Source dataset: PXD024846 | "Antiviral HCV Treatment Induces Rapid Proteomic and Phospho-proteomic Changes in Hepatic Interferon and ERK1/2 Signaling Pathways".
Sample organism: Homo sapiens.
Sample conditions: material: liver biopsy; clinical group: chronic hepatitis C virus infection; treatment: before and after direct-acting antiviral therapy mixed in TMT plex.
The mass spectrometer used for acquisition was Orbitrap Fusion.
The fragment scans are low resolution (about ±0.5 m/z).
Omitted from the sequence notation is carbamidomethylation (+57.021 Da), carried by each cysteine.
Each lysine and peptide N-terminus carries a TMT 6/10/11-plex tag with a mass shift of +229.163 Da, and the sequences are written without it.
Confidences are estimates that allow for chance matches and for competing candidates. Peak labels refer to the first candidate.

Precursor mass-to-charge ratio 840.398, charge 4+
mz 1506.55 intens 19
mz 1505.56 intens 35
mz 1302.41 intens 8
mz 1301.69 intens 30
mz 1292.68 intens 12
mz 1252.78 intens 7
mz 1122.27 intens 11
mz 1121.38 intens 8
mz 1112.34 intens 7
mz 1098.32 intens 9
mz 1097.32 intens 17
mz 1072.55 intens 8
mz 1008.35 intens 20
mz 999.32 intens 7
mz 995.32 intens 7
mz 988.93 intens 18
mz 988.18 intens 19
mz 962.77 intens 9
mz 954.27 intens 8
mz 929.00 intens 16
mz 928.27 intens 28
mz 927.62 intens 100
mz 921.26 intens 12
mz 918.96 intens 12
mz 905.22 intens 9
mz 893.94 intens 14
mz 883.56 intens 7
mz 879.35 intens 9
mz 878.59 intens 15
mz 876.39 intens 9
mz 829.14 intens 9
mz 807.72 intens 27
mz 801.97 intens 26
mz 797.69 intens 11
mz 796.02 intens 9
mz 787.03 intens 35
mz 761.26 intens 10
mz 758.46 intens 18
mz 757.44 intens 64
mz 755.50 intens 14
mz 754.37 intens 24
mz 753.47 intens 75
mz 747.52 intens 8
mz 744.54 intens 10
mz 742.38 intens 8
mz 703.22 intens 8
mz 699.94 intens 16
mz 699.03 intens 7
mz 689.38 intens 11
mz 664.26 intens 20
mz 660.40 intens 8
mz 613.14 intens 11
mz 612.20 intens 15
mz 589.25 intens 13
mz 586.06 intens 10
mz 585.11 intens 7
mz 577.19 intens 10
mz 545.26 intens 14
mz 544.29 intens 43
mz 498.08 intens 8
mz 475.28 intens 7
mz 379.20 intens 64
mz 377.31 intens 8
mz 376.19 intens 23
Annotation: y1 = 376.19, y1 isotope = 377.31, y5^2+ = 379.20, y2 = 475.28, b3 = 577.19, y3 = 589.25, y4 = 660.40, b4 = 664.26, y11-H3PO4^2+ or b11^2+ = 689.38, b12^2+ = 753.47, y5 = 757.44, y5 isotope = 758.46, b5 = 761.26, y12^2+ = 787.03, b13^2+ = 801.97, b15^2+ = 893.94, b6 = 921.26, y15^2+ = 927.62, b7 = 1008.35, b22-H3PO4^2+ = 1252.78, b22-H2O^2+ = 1292.68, b22^2+ = 1301.69, b12 = 1505.56, b12 isotope = 1506.55
Best candidate: M[+15.9949]AESPCSPSGQQPPSPPS[+79.9663]PDELPANVK (probable); or M[+15.9949]AESPCSPSGQQPPS[+79.9663]PPSPDELPANVK (unlikely)
The doubt is over which residue is modified.
Modifications: oxidation on M1 and phosphorylation on S18; Chemical formula: C134[13C]8H227N34[15N]2O51PS2; Calculated monoisotopic mass: 3357.5664 Da; Cleavages seen: 13 of 26; Protein: Protein scribble homolog (SCRIB, Q14160); Position in protein: 1292-1318; Organism: Homo sapiens